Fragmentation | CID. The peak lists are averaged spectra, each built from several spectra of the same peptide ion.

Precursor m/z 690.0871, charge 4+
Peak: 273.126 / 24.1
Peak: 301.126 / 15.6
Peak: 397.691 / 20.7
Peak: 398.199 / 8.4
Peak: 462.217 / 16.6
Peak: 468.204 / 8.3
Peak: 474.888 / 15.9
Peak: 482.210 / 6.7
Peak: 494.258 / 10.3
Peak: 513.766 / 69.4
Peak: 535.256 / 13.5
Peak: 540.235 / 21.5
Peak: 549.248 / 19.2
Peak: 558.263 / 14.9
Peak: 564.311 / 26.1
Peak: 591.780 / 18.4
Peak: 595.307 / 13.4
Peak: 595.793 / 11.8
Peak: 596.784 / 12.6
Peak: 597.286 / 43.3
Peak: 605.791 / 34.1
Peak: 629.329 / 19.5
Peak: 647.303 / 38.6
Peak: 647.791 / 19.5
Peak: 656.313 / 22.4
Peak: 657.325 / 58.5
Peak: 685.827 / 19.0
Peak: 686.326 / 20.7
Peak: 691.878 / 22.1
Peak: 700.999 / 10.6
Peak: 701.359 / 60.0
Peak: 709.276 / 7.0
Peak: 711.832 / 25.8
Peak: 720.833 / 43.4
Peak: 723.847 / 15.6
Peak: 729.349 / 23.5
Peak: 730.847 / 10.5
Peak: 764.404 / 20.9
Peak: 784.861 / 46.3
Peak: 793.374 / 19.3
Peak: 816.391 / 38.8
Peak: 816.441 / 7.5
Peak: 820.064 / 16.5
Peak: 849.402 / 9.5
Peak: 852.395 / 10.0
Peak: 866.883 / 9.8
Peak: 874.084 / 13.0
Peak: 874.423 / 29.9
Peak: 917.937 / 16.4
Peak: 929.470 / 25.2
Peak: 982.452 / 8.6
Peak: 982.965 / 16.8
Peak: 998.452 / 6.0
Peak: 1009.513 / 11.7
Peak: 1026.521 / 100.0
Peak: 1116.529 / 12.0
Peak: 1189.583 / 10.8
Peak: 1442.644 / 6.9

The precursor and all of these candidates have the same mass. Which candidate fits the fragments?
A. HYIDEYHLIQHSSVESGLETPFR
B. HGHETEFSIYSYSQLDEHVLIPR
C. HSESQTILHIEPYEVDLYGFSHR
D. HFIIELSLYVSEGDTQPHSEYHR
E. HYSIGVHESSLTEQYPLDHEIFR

It's E: HYSIGVHESSLTEQYPLDHEIFR. A count of matched b and y ions gives 3 for A, 1 for B, 1 for C, 1 for D and 25 for E.

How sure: almost certain
Fragment annotation: a2 = 273.126, b2 = 301.126, b7++ = 397.691, b7++ isotope = 398.199, b8++ = 462.217, y8++ = 513.766, b10-H2O++ = 540.235, b10++ = 549.248, b5 = 558.263, y4 = 564.311, y9++ = 595.307, b11-H2O++ = 596.784, b11++ = 605.791, a6 = 629.329, b12-H2O++ = 647.303, b12++ = 656.313, b6 = 657.325, precursor-NH3++++ = 685.827, b18+++ = 686.326, y17+++ = 700.999, y5 = 701.359, b13-H2O++ = 711.832, b13++ = 720.833, y11++ = 723.847, b14++ = 784.861, y6 = 816.391, y22+++ = 874.084, y14++ = 874.423, y15++ = 917.937, y7 = 929.470, y16++ = 982.452, y16++ isotope = 982.965, y8-NH3 = 1009.513, y8 = 1026.521, y9 = 1189.583